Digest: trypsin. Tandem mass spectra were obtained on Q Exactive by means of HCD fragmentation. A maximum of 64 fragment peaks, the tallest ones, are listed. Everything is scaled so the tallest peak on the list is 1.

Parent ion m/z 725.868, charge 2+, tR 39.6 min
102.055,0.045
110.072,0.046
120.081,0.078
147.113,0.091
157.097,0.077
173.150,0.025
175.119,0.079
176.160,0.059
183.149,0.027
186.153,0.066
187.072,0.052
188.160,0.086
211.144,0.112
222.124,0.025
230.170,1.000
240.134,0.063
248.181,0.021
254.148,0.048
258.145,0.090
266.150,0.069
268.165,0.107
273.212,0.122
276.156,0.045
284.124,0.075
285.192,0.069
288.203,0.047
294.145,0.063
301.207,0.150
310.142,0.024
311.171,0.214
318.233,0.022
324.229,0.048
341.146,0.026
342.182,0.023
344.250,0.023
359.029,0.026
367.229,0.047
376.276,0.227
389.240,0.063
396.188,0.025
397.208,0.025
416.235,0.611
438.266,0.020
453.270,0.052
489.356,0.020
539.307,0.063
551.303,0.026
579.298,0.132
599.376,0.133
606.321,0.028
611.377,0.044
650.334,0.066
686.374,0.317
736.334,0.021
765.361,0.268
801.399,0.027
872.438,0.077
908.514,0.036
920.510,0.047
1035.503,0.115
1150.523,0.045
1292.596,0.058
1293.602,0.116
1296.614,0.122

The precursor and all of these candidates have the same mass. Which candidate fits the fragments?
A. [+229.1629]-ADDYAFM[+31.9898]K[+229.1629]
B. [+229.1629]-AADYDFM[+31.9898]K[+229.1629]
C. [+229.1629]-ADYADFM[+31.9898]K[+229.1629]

The peptide is [+229.1629]-ADYADFM[+31.9898]K[+229.1629] (C).

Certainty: 90%
Peak annotations: F immonium 120.081, whole tag 230.170, a1+ 273.212, b1+ 301.207, y1+ 376.276, b2+ 416.235, y2+ 539.307, a3+ 551.303, b3+ 579.298, b4+ 650.334, y3+ 686.374, b5+ 765.361, y4+ 801.399, y5+ 872.438, y6+ 1035.503, y7+ 1150.523